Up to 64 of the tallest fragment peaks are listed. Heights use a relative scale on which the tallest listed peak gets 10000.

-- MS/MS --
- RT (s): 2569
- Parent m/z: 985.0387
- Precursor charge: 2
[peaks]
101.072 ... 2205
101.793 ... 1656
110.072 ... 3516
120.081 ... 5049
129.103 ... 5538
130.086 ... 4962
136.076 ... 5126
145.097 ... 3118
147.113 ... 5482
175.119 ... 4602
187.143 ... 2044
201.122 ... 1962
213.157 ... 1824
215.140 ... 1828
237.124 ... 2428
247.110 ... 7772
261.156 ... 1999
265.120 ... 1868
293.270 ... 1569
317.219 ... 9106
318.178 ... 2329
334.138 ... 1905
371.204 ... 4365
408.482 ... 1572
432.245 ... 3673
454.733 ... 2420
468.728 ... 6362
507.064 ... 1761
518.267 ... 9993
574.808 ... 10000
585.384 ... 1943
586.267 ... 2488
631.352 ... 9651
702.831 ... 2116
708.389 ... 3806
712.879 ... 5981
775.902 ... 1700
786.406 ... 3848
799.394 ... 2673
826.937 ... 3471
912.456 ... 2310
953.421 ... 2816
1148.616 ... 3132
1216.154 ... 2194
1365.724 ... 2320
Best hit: RVDLEEGHVIIYIDGLK
Assignment confidence: low, 50%
Competing matches: RVDLEEGHVIIYLDGLK (low, 50%)
Precursor neutral mass: 1968.063 Da
Explained peaks, assuming the first: {"imm(H)": 110.072, "y1-H2O": 129.103, "y1-NH3": 130.086, "imm(Y)": 136.076, "y1": 147.113, "y3": 317.219, "b3": 371.204, "y4": 432.245, "b8 2+": 468.728, "b9 2+": 518.267, "b10 2+": 574.808, "b11 2+": 631.352, "y6": 708.389, "b12 2+": 712.879, "b7": 799.394, "b14 2+": 826.937, "b10": 1148.616}

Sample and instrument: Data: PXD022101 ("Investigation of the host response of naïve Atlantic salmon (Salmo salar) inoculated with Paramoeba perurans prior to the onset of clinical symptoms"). Organism(s): Salmo salar. Sample conditions: material: blood serum. enzyme=trypsin. Instrument: Q Exactive; fragmentation: HCD.